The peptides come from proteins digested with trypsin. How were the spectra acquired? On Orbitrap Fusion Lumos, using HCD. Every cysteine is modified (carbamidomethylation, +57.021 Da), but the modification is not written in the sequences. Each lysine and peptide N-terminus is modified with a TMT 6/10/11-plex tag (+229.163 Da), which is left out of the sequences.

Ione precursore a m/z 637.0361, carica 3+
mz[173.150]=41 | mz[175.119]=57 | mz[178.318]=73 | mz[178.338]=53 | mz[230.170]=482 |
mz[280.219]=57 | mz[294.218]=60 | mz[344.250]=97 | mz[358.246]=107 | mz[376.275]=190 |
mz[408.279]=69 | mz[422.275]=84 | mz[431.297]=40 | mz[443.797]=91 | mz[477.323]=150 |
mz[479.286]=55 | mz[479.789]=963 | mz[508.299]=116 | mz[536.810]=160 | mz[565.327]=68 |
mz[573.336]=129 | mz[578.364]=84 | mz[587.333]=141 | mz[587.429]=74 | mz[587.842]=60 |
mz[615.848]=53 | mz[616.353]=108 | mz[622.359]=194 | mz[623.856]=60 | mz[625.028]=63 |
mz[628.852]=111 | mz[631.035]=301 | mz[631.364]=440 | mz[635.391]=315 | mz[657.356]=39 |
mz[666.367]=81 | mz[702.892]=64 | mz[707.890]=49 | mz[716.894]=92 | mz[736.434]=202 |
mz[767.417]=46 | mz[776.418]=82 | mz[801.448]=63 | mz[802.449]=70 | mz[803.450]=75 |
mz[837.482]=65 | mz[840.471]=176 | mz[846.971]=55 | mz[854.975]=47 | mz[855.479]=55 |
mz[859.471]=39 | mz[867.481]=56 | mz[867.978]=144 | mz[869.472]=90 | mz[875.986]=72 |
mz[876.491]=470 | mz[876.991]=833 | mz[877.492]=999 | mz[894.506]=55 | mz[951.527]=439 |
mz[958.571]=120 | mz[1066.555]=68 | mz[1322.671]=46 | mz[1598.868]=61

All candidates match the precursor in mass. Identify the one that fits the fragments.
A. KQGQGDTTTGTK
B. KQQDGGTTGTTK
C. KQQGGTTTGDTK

Candidate B, KQQDGGTTGTTK.

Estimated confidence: 99%
Matched peaks: 230.170 [cleaved tag], 294.218 [b1^2], 358.246 [b2^2], 376.275 [y1], 422.275 [b3^2], 477.323 [y2], 479.789 [b4^2], 508.299 [b5^2], 536.810 [b6^2], 578.364 [y3], 587.333 [b7^2], 587.429 [b1], 628.852 [b8-18^2], 631.035 [precursor-18^3], 631.364 [precursor-17^3], 635.391 [y4], 657.356 [b9-18^2], 666.367 [b9^2], 707.890 [b10-18^2], 716.894 [b10^2], 736.434 [y5], 767.417 [b11^2], 837.482 [y6], 876.491 [y7-18], 894.506 [y7], 951.527 [y8], 958.571 [b4], 1066.555 [y9], 1322.671 [y11]